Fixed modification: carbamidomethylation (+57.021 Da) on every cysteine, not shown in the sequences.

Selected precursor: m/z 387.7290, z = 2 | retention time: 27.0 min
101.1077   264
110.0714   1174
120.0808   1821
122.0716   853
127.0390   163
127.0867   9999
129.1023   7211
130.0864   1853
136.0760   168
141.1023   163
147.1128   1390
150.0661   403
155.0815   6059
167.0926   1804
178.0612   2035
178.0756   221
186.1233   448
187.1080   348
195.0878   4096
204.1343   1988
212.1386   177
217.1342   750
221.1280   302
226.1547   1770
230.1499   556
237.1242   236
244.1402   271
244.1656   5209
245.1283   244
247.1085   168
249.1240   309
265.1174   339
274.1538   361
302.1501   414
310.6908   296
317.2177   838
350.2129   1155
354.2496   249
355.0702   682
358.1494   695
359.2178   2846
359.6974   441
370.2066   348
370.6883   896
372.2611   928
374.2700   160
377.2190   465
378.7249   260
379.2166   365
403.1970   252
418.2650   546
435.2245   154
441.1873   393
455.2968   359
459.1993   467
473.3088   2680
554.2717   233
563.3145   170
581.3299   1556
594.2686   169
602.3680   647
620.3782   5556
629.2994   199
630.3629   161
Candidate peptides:
* GPFTKPK | 0.99
Calculated monoisotopic mass: 773.4436 Da; Mass error: -0.2 ppm; Cleavages seen: 6 of 6; Source protein: Chlorophyll a-b binding protein, chloroplastic (LOC112282490, A0A2K1KKR9); Position in protein: 121-127; Observed mass: 773.443 Da; Residues whose order the peaks leave open: none
Assignments:
101.11,immonium K
120.08,immonium F
127.09,a2
129.10,y1-H2O
130.09,y1-NH3
147.11,y1
155.08,b2
212.14,internal TK-H2O
217.13,internal PF-CO
221.13,internal FT-CO
226.15,y2-H2O
230.15,internal TK
244.17,y2
245.13,internal PF
249.12,internal FT
274.15,a3
302.15,b3
310.69,y5++
350.21,y6-H2O++
354.25,y3-H2O
359.22,y6++
372.26,y3
377.22,internal FTK
378.72,parent-H2O++
379.22,parent-NH3++
403.20,b4
455.30,y4-H2O
473.31,y4
602.37,y5-H2O
620.38,y5
Further peaks fit a co-eluting peptide: GHYTIGK [z=2] - b2 195.09, y2 204.13, y3 317.22, b3 358.15, y4 418.27, b4 459.20, y5 581.33

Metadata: The sample under study is from Physcomitrium patens. Experimental condition: material: protonema; treatment: low light; mixed genotypes: wild type background (plastid roGFP2 sensor line) and gr1 knockout. The digest was prepared with trypsin. Instrument: Q Exactive (fragmentation by HCD).